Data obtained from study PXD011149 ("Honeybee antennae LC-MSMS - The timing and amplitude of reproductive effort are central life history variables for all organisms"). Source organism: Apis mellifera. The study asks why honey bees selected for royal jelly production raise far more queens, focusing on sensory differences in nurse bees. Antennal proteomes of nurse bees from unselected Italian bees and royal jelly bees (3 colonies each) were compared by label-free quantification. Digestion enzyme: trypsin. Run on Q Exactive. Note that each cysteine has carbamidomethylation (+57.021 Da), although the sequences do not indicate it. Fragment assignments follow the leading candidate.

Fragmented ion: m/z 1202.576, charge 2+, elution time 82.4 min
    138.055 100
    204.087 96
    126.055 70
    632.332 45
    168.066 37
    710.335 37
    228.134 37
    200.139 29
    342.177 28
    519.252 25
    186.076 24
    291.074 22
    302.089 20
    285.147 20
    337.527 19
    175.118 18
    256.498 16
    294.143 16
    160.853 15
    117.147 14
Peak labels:
- 175.118: y1 +R
- 519.252: y4 +QTD
- 632.332: y5 +I
- 228.134: b2 +NI
- 342.177: b3 +N
- 200.139: a2
Interpretation: NINICNLNTNGNWMIIQTDR
Match confidence: 0.90
Alternatives: none close
Modified residues: only the fixed ones; Elemental formula: C100H162N32O33S2; Calculated monoisotopic mass: 2403.1423 Da; Bond coverage: 5 of 19; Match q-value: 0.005; Species: Apis mellifera; Measured neutral mass: 2403.137 Da; Residues whose order the peaks leave open: N1-I2, I4-I15, Q17-D19